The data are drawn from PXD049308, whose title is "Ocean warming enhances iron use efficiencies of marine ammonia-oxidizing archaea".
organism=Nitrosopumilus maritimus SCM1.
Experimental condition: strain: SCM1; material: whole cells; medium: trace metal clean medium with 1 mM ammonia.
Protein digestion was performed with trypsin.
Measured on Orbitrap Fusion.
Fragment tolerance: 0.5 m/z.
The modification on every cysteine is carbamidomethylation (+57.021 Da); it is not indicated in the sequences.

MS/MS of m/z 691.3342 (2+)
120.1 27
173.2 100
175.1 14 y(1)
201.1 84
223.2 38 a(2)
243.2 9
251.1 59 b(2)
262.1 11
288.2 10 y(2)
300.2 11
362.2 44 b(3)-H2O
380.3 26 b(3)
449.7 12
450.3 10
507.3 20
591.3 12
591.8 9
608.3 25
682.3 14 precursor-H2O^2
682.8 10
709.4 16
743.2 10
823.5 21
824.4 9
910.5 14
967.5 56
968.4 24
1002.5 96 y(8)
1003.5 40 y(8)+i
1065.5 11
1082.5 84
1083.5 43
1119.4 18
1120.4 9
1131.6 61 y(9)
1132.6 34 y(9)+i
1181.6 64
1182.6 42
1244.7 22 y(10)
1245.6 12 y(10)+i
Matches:
- HLEPETEEELR [0.95]
Elemental formula: C58H92N16O23
Theoretical neutral mass: 1380.6521 Da
Precursor mass error: +1.2 ppm
Cleavages seen: 5 of 10
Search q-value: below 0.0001
Protein's organism: Nitrosopumilus maritimus
Order not shown by the fragments: P4-E9